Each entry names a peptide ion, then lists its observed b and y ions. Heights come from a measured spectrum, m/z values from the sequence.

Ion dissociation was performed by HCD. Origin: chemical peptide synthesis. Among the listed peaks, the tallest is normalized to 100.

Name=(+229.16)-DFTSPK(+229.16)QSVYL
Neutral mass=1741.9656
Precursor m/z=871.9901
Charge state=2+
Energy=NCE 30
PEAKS
• 295.165 → 7 [y(2)]
• 345.197 → 51 [b(1)]
• 492.266 → 19 [b(2)]
• 567.832 → 19 [b(6)++]
• 593.313 → 19 [b(3)]
• 631.861 → 35 [b(7)++]
• 675.377 → 78 [b(8)++]
• 680.345 → 25 [b(4)]
• 724.911 → 100 [b(9)++]
• 806.443 → 59 [b(10)++]
• 966.582 → 2 [y(6)]
• 1063.635 → 18 [y(7)]
• 1134.656 → 2 [b(6)]
• 1150.667 → 7 [y(8)]
• 1251.715 → 6 [y(9)]
• 1262.714 → 2 [b(7)]
• 1398.783 → 9 [y(10)]

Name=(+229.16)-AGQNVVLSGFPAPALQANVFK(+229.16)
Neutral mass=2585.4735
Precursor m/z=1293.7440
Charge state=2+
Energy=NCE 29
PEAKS
• 301.207 → 6 [b(1)]
• 376.276 → 26 [y(1)]
• 486.287 → 9 [b(3)]
• 523.344 → 25 [y(2)]
• 600.330 → 12 [b(4)]
• 622.413 → 10 [y(3)]
• 699.399 → 33 [b(5)]
• 736.456 → 15 [y(4)]
• 798.467 → 53 [b(6)]
• 807.493 → 16 [y(5)]
• 911.551 → 47 [b(7)]
• 935.551 → 15 [y(6)]
• 998.583 → 34 [b(8)]
• 1048.635 → 10 [y(7)]
• 1055.605 → 19 [b(9)]
• 1202.673 → 84 [b(10)]
• 1216.725 → 42 [y(9)]
• 1287.762 → 5 [y(10)]
• 1299.726 → 4 [b(11)]
• 1370.763 → 34 [b(12)]
• 1384.815 → 100 [y(11)]
• 1531.883 → 7 [y(12)]
• 1538.853 → 7 [b(14)]
• 1588.905 → 24 [y(13)]
• 1651.937 → 5 [b(15)]
• 1675.937 → 24 [y(14)]
• 1779.995 → 6 [b(16)]
• 1789.021 → 23 [y(15)]
• 1851.033 → 3 [b(17)]
• 1888.089 → 11 [y(16)]

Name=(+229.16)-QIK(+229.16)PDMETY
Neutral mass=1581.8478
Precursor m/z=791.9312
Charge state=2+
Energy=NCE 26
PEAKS
• 283.129 → 2 [y(2)]
• 358.229 → 9 [b(1)]
• 471.313 → 6 [b(2)]
• 520.829 → 100 [b(5)++]
• 586.349 → 9 [b(6)++]
• 650.870 → 44 [b(7)++]
• 701.394 → 34 [b(8)++]
• 755.292 → 8 [y(6)]
• 828.571 → 13 [b(3)]
• 1040.651 → 2 [b(5)]
• 1112.550 → 8 [y(7)]
• 1225.634 → 8 [y(8)]
• 1300.734 → 2 [b(7)]